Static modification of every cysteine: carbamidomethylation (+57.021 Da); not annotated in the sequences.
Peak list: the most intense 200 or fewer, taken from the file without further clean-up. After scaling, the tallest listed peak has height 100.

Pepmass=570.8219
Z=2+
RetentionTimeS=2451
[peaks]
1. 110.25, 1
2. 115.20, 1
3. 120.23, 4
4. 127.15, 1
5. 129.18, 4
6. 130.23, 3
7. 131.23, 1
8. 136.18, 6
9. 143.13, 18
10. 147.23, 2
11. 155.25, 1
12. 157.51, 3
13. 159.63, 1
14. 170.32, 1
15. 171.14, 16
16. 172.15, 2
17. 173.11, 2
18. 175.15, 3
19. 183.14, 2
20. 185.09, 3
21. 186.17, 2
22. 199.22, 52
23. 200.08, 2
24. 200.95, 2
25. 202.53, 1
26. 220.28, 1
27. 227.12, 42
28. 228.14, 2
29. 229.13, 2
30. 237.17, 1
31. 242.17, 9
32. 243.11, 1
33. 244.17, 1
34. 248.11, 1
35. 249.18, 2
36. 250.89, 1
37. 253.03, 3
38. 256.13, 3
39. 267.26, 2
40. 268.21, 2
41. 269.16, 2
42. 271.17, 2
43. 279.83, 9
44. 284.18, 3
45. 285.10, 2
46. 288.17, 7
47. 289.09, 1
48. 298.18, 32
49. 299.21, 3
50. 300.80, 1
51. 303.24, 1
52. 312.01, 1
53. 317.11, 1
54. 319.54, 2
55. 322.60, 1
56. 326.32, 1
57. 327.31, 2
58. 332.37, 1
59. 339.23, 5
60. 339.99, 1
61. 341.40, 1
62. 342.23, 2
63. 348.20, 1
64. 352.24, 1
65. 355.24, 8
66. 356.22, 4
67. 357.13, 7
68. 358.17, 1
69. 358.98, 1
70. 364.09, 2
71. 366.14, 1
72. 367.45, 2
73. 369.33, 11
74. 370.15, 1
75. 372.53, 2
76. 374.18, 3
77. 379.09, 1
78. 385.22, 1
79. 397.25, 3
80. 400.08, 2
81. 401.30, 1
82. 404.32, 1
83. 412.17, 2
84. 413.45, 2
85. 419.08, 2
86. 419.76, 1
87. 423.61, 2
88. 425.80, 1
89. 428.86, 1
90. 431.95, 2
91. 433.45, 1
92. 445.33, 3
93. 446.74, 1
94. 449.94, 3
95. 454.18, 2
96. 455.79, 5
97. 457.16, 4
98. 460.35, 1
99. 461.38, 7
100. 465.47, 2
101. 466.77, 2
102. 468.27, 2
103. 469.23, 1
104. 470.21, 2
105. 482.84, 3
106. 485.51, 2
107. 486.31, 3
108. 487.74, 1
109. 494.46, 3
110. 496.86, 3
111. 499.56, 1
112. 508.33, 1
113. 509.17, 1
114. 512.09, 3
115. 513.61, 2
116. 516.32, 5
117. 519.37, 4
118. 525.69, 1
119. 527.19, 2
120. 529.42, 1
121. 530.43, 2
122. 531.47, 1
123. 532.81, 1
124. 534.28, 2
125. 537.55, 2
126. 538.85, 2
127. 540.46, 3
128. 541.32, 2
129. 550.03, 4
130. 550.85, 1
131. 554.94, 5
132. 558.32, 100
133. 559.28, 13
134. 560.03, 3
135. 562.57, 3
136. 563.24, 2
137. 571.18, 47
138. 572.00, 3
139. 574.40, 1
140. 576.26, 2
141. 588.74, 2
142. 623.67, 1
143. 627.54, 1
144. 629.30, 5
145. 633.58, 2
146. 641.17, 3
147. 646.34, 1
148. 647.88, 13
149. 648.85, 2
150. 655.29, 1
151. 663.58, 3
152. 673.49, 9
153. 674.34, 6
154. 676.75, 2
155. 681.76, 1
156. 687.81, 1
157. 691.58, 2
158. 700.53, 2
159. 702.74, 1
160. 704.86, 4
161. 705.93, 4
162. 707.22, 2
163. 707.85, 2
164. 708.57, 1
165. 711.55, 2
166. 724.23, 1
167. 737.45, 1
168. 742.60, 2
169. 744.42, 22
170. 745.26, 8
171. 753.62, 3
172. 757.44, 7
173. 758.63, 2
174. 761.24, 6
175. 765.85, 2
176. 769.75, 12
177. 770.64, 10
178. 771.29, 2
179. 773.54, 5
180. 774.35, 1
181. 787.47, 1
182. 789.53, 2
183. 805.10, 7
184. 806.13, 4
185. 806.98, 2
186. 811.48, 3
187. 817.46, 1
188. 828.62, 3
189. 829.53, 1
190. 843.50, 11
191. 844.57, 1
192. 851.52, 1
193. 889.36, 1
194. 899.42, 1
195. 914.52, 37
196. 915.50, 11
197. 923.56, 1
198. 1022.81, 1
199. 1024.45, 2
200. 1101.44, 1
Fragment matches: 175.15 y1 +R, 461.38 y5, 558.32 y6 +P, 279.83 y6^2+, 673.49 y7 +D, 744.42 y8 +A, 843.50 y9 +V, 914.52 y10 +A, 227.12 b2 +LI, 298.18 b3 +A, 397.25 b4 +V, 468.27 b5 +A, 199.22 a2, 369.33 a4, 559.28 y6 isotope, 745.26 y8 isotope, 844.57 y9 isotope, 915.50 y10 isotope
Best match: LIAVADPGAASR, probability 99%
PTMs: none; Elemental formula: C49H85N15O16; Matched intensity: 42%; Bond coverage: 7 of 11; Neutral mass: 1139.629 Da

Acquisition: Organism: Methylorubrum extorquens PA1. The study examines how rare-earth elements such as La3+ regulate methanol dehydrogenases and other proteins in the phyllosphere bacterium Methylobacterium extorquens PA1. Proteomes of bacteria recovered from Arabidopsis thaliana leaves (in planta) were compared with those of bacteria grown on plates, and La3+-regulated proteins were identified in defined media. Experimental condition: strain: PA1; material: bacterial cells. The sample was digested using trypsin. Recorded with HCD fragmentation (instrument: Orbitrap Fusion). Fragments were measured at unit resolution, so match them within 0.5 m/z.